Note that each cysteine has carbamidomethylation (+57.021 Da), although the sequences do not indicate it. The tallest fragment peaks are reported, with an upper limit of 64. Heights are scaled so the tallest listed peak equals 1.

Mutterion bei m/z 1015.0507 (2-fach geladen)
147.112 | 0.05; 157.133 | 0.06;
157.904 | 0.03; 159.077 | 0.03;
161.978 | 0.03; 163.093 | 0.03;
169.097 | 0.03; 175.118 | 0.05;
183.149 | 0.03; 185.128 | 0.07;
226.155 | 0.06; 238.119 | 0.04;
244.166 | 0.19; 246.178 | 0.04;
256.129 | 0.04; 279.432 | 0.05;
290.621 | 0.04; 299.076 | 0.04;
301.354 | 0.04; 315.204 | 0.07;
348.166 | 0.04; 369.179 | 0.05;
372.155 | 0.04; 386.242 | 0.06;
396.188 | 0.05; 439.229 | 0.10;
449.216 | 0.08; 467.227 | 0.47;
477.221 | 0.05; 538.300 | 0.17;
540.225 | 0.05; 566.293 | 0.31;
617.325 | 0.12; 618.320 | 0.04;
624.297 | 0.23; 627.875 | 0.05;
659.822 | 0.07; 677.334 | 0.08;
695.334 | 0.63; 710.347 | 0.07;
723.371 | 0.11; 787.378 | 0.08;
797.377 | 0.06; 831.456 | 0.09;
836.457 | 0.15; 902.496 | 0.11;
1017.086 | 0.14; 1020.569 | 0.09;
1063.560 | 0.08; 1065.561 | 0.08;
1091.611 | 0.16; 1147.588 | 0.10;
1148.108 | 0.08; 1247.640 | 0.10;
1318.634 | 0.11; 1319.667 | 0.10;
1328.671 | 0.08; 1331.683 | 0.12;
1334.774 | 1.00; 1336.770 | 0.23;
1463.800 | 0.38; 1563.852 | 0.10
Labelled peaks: [(1334.774, "y13"), (695.334, "b6"), (467.227, "b4"), (1463.800, "y14"), (566.293, "b5"), (624.297, "PPSNID internal"), (244.166, "y2"), (538.300, "a5"), (1318.634, "b12"), (439.229, "a4"), (449.216, "b4-H2O"), (677.334, "b6-H2O"), (315.204, "y3"), (659.822, "b12++"), (185.128, "LA internal"), (157.133, "LA-CO internal"), (386.242, "y4"), (226.155, "y2-H2O"), (396.188, "PPSN internal"), (147.112, "y1"), (169.097, "AP internal")]
Call: DLTHVEPPSNIDVILAAPK (0.90)
Modified residues: none | Chemical formula: C91H149N23O29 | Calculated mass: 2028.0892 Da | Explained intensity: 58% | Cleavages seen: 8 of 18 | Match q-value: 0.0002 | Taxon: Candida albicans | Measured neutral mass: 2028.087 Da | Stretches of unproven order: D1-H4, P7-D12, V13-L15

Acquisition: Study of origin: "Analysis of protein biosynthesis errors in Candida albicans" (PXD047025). The sample was obtained from Candida albicans. Sample conditions: strain: T0; genotype: wild type; material: cells; medium: YPD; time: exponential phase (OD 1.0-1.5). The digest was prepared with trypsin. Data acquired on Q Exactive.